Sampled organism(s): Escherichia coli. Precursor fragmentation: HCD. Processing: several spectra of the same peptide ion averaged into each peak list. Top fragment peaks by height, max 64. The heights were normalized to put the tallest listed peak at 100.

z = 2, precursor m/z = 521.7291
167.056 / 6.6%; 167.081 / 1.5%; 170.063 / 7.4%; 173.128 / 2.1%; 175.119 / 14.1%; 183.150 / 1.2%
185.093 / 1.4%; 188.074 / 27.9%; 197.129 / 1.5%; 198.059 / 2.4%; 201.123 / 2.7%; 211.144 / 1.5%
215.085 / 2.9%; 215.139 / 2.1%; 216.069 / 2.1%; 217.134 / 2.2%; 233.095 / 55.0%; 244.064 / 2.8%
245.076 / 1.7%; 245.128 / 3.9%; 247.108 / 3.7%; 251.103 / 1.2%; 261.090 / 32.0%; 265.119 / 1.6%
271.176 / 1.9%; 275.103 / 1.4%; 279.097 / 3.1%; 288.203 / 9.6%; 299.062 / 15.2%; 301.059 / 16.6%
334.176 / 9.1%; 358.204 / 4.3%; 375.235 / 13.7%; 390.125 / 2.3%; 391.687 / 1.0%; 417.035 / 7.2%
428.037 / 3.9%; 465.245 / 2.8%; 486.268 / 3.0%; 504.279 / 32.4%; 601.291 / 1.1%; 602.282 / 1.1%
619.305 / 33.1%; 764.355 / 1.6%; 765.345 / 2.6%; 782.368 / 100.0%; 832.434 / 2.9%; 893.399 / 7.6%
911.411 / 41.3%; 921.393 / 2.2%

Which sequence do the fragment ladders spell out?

With a charge of 2+, the precursor at m/z 521.7291 amounts to 1041.444 Da as a neutral molecule.

y ions read from the C-terminal end; the starting point is water plus a proton (19.018):
y1 175.119: +156.101 = R
y2 288.203: +113.084 = L/I
y3 375.235: +87.032 = S
y4 504.279: +129.044 = E
y5 619.305: +115.026 = D
y6 782.368: +163.063 = Y
y7 911.411: +129.043 = E
Beyond the last y ion, up to the whole peptide (MH+): 131.04 = M

Matched peptide: MEYDESLR. Calculated mass: 1041.444 Da. Note that the steps do not separate L from I.

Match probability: 0.99
Fragment annotation:
- internal-SL-CO, 173.128
- y1+, 175.119
- internal-SL, 201.123
- a2+, 233.095
- internal-DE, 245.076
- internal-YD-CO, 251.103
- b2+, 261.090
- y2-NH3+, 271.176
- internal-YD, 279.097
- y2+, 288.203
- y3+, 375.235
- y6++, 391.687
- y4-H2O+, 486.268
- y4+, 504.279
- y5-H2O+, 601.291
- y5-NH3+, 602.282
- y5+, 619.305
- y6-H2O+, 764.355
- y6-NH3+, 765.345
- y6+, 782.368
- y7-H2O+, 893.399
- y7+, 911.411